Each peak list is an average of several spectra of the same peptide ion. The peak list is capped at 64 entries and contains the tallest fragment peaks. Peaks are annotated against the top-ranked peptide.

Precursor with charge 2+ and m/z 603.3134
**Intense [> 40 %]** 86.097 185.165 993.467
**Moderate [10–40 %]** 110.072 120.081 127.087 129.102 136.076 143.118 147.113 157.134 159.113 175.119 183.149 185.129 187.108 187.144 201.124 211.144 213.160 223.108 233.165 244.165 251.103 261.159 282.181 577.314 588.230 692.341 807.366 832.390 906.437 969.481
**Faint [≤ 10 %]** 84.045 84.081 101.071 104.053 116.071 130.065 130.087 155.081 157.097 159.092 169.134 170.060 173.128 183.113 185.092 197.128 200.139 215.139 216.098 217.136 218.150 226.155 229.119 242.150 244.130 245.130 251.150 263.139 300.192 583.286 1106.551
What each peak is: 175.12: y1+ +R, 577.31: y5+, 692.34: y6+ +D, 807.37: y7+ +D, 906.44: y8+ +V, 993.47: y9+ +S, 1106.55: y10+ +L, 213.16: b2+ +VL, 300.19: b3+ +S, 282.18: b3-H2O+, 185.17: a2+, 86.10: imm(L/I), 104.05: imm(M)
ID: VLSVDDSALMR
ID confidence: 99%
Also possible: none in contention
Chemical formula: C50H88N14O18S | Calculated monoisotopic mass: 1204.6122 Da | Intensity explained: 38% | Species: Escherichia coli

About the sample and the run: Source organism: Escherichia coli. Fragmentation by HCD.